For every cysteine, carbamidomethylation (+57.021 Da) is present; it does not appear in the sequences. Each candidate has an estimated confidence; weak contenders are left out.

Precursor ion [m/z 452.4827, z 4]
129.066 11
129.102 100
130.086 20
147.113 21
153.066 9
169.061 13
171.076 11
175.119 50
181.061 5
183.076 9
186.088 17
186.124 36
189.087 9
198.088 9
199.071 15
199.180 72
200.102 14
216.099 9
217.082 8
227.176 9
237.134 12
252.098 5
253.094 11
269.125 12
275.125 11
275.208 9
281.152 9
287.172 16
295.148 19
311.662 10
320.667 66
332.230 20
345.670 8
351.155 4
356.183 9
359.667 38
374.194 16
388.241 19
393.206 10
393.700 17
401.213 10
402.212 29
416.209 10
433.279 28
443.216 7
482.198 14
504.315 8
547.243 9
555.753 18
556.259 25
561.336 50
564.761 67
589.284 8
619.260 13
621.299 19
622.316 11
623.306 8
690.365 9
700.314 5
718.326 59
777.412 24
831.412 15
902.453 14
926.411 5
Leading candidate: VHHTNEIAQSEGATGKK
ID confidence: 0.99
Mods: none; Precursor error: -0.2 ppm; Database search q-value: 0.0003; From protein: Cysteine--tRNA ligase (cysS, Q73RJ6); Taxon: Treponema denticola; Observed mass: 1805.902 Da; Order not fixed by the main ion series: V1-H2, T4-N5, S10-E11
Ions assigned: [(129.102, "y1-H2O"), (130.086, "y1-NH3"), (147.113, "y1"), (237.134, "b2"), (275.208, "y2"), (287.172, "int TGK"), (295.148, "b5++"), (332.230, "y3"), (351.155, "b6-NH3++"), (356.183, "b3-H2O"), (359.667, "b6++"), (374.194, "b3"), (416.209, "b7++"), (433.279, "y4"), (443.216, "b8-NH3++"), (482.198, "int HTNE"), (504.315, "y5"), (561.336, "y6"), (589.284, "b5"), (700.314, "b6-H2O"), (718.326, "b6"), (777.412, "y8"), (831.412, "b7"), (902.453, "b8")]

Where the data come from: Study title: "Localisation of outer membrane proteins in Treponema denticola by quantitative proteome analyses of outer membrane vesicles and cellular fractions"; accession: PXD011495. The sample was obtained from Treponema denticola ATCC 35405. Experimental condition: strain: ATCC 35405. The protease used was trypsin. Tandem mass spectra were obtained on Q Exactive by means of HCD fragmentation.